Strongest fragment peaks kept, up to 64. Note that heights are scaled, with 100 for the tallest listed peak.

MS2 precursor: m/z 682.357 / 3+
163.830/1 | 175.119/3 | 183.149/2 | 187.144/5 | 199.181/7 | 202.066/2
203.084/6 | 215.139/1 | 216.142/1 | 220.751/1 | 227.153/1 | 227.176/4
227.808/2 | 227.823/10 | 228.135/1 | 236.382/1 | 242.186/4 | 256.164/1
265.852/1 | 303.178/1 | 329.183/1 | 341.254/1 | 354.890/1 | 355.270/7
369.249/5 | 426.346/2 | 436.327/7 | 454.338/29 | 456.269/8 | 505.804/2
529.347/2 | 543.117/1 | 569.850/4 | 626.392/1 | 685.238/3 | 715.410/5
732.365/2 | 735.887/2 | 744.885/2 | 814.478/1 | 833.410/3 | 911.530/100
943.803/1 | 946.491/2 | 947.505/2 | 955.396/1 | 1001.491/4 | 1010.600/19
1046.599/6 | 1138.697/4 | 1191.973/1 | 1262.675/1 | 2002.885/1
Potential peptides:
#1 TINLDPESEPEIYGAIKR, strong, 90%
Explained intensity: 7%; Bonds covered: 6 of 17; Taxon: Campylobacter jejuni; Residues whose order the peaks leave open: T1-I2, L4-D5, P6-E7, S8-E9, P10-K17
Fragment annotation: 1046.599 -> y(9), 187.144 -> a(2), 175.119 -> y(1), 744.885 -> y(13)(2+), 735.887 -> y(13)-H2O(2+), 1262.675 -> y(11), 329.183 -> b(3), 215.139 -> b(2)

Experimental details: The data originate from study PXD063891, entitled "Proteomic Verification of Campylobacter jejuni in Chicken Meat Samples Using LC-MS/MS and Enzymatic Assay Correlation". Taxonomy: Campylobacter jejuni. Sample details: material: bacterial colonies isolated from retail chicken meat; medium: selective agar, microaerobic, 37 °C; extract: whole-cell lysate, in-gel trypsin digest. Enzymatic digestion was performed using trypsin. The peptides were measured on Orbitrap Exploris 240.